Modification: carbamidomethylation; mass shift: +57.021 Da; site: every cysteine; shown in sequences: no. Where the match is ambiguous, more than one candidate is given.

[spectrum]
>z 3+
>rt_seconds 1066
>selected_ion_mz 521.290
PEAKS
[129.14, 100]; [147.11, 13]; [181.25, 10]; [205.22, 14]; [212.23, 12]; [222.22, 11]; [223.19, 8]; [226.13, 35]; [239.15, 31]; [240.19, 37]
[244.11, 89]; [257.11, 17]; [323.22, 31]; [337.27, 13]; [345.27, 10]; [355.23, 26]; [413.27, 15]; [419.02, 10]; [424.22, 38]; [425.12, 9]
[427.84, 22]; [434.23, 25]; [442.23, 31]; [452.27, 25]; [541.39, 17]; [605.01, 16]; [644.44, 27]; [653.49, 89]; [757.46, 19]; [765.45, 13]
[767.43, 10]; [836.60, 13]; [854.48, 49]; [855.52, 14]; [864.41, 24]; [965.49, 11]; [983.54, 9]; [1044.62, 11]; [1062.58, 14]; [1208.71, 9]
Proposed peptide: AGKPPGAEPPSAAAKGR, probability 0.80; else GARGGNLVTGTQRFK, probability 0.15
Precursor neutral mass: 1560.848 Da
Fragment assignments (top candidate): y8 (757.46), y9 (854.48), y9(2+) (427.84), y10 (983.54), y13 (1208.71), y13(2+) (605.01), y14(2+) (653.49), b3 (257.11), b5(2+) (226.13), y4-H2O (413.27), y10-H2O (965.49), y14-H2O(2+) (644.44), b3-H2O (239.15), b3-NH3 (240.19), b4-NH3 (337.27), b5-NH3 (434.23), b2 or b3(2+) (129.14), y9+i (855.52)

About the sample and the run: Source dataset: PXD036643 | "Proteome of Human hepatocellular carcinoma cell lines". The sample material stems from Homo sapiens. Digestion was done with trypsin. Fragmentation was carried out by HCD, with Q Exactive HF as the instrument. The fragment scans are low resolution (about ±0.5 m/z).